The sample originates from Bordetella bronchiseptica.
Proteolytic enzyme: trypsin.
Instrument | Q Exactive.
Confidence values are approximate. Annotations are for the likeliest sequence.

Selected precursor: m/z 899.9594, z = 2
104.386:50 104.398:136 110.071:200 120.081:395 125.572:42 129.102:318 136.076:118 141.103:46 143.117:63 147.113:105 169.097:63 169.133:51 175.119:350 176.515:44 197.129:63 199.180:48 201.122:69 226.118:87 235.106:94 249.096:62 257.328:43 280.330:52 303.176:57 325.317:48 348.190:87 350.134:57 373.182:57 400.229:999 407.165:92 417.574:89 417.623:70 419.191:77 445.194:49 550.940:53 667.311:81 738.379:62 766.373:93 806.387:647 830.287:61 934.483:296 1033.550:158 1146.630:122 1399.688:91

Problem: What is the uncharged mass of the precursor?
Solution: 1797.904 Da. Working: subtract the proton mass 1.00728 from the m/z, then multiply by 2.

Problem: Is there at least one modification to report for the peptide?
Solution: No, there is none to report.

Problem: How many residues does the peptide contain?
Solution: Residues: 16.

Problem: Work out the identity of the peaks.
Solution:
| m/z | ion |
|---|---|
| 175.119 | y1 |
| 303.176 | y2 |
| 400.229 | y3 |
| 806.387 | y7 |
| 934.483 | y8 |
| 1033.550 | y9 |
| 1146.630 | y10 |
| 419.191 | b4 |
| 766.373 | b7 |
| 1399.688 | b13 |
| 129.102 | a2 |
| 738.379 | a7 |
| 226.118 | internal-PQ |
| 235.106 | internal-SF |
| 348.190 | internal-SFL |
| 350.134 | internal-FDS |
| 407.165 | internal-PGHD |
| 110.071 | immonium H |
| 120.081 | immonium F |

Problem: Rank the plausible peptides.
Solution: VGFDSFLVKPGHDPQR [90%]

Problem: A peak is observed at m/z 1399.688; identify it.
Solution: m/z 1399.688: b13, the first 13 residues (VGFDSFLVKPGHD), charge 1+.

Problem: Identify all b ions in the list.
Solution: b4, b7 and b13.